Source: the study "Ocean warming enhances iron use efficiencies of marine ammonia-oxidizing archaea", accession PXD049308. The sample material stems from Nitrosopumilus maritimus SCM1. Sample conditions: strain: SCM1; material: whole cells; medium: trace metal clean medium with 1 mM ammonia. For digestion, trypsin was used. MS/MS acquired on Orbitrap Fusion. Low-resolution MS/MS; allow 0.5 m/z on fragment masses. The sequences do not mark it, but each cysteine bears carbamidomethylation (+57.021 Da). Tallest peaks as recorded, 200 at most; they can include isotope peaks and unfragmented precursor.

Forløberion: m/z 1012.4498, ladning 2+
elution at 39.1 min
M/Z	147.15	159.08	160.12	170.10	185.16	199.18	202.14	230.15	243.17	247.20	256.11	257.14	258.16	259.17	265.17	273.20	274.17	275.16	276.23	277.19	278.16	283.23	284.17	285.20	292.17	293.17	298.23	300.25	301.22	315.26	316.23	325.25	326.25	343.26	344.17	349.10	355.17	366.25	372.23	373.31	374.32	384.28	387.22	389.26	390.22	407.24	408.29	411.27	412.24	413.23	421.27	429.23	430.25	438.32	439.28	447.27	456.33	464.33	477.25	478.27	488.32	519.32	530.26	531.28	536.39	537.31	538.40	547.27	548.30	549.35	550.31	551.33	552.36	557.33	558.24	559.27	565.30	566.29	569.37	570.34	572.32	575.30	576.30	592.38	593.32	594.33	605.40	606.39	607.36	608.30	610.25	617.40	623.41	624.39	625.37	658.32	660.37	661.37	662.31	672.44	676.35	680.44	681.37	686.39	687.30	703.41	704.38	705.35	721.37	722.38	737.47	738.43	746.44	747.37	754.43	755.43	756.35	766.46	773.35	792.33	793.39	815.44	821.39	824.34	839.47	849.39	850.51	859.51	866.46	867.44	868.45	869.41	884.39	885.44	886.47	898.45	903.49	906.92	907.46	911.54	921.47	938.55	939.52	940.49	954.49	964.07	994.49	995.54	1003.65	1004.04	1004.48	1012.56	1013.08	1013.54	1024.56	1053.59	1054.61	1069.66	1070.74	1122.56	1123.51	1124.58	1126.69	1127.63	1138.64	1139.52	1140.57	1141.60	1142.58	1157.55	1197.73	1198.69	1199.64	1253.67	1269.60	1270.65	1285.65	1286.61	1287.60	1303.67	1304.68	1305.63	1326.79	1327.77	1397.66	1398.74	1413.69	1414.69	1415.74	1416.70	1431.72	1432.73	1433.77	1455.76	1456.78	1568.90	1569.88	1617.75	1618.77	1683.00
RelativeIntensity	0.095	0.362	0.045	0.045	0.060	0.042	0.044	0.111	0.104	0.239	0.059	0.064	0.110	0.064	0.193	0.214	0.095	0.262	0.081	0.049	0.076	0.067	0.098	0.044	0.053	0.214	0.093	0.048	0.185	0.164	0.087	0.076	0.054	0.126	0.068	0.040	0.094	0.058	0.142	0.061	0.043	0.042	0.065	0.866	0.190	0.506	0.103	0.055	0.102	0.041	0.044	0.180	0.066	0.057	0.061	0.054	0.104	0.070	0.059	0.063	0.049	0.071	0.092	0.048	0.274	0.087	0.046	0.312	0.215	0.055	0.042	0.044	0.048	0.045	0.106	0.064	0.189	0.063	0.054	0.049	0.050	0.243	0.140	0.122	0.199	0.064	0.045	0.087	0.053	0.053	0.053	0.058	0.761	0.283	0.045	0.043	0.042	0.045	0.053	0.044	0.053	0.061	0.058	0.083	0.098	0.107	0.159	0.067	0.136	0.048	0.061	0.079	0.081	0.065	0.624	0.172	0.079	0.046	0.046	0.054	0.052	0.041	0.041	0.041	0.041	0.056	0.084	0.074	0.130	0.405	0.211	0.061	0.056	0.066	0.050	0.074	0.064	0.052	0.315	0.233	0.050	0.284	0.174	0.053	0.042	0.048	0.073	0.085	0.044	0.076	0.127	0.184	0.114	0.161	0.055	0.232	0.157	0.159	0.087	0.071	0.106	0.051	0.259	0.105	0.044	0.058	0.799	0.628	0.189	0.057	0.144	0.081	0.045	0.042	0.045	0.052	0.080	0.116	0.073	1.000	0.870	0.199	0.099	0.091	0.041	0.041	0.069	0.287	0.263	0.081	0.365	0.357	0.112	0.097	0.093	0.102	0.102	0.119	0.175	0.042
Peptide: EYNWQYSDALMSFNQK
ID confidence: 0.99
Formula: C91H126N22O29S | Calculated monoisotopic mass: 2022.8782 Da | Mass error: +3.4 ppm | Share of listed intensity explained: 53% | Backbone bonds with an ion: 13 of 15 | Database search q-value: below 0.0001 | Protein: Glycoside hydrolase family 42 N-terminal domain-containing protein (Nmar_1626, A9A644) | Residues: 88-103 | Organism: Nitrosopumilus maritimus | Measured neutral mass: 2022.885 Da | Order not fixed by the main ion series: E1-Y2, N14-Q15
Fragment ions: y11 at 1303.67 | y11 13C at 1304.68 | y3 at 389.26 | y10 at 1140.57 | y5 at 623.41 | y10 13C at 1141.60 | y6 at 754.43 | b3 at 407.24 | y7 or b6-NH3 at 867.44 | y12 at 1431.72 | W immonium at 159.08 | y12 13C at 1432.73 | y12-NH3 at 1414.69 | y8 at 938.55 | y5 13C at 624.39 | y4 at 536.39 | y12-NH3 13C at 1415.74 | b2-H2O or y2 at 275.16 | b4-H2O at 575.30 | y9 at 1053.59 | b2 at 293.17 | b4 at 593.32 | a2 at 265.17 | a4 at 565.30 | b13-NH3 at 1618.77 | y8 13C at 939.52 | y6 13C at 755.43 | b5-NH3 at 704.38 | y9 13C at 1054.61 | y3-NH3 at 372.23 | b5 at 721.37 | b6-H2O at 866.46 | y13 or b13-H2O at 1617.75 | y11-NH3 at 1286.61 | b5-H2O at 703.41 | b3 13C at 408.29 | y1 at 147.15 | y5-NH3 at 606.39 | y4 13C at 537.31 | y7-NH3 at 850.51 | y11-H2O at 1285.65 | y11-NH3 13C at 1287.60 | y10-H2O at 1122.56 | y4-NH3 at 519.32 | y12-H2O at 1413.69 | b5-NH3 13C at 705.35 | b4 13C at 594.33 | y6-NH3 at 737.47 | b9-H2O at 1139.52 | b9 at 1157.55 | b6 at 884.39 | b10 at 1270.65 | y8-NH3 at 921.47 | b5 13C at 722.38 | y5-H2O at 605.40 | b10-NH3 at 1253.67 | b7-NH3 at 954.49